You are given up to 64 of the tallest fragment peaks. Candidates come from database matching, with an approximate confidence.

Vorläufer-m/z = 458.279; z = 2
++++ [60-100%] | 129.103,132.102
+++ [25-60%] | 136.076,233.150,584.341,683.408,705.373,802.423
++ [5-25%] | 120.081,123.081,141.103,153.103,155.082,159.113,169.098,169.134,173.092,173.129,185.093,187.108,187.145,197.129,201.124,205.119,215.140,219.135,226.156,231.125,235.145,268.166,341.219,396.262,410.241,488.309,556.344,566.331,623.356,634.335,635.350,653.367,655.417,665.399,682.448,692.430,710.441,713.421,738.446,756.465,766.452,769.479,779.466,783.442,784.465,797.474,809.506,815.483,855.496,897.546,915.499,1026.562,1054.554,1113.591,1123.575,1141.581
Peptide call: KPAVSTVTL [0.99]
Bonds covered: 5 of 8 | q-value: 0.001 | Source protein: Supervillin (SVIL, O95425) | Measured neutral mass: 914.543 Da | Order not fixed by the main ion series: K1-P2, A3-V4, S5-T6
Peak identities:
- 132.10: y1
- 233.15: y2
- 584.34: b6
- 683.41: b7
- 766.45: b8-H2O
- 566.33: b6-H2O
- 756.47: a8
- 784.47: b8
- 655.42: a7
- 665.40: b7-H2O
- 215.14: y2-H2O
- 268.17: int. PAV
- 396.26: b4
- 556.34: a6
- 226.16: b2

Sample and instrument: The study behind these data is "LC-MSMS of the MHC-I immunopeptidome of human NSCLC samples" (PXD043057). Sample species: Homo sapiens. Recorded for this sample: material: lung tumor tissue; clinical group: non-small cell lung carcinoma; extract: MHC class I immunoprecipitation (W6/32), eluted peptides. The peptides went into the measurement without being digested by a protease. Instrument: orbitrap.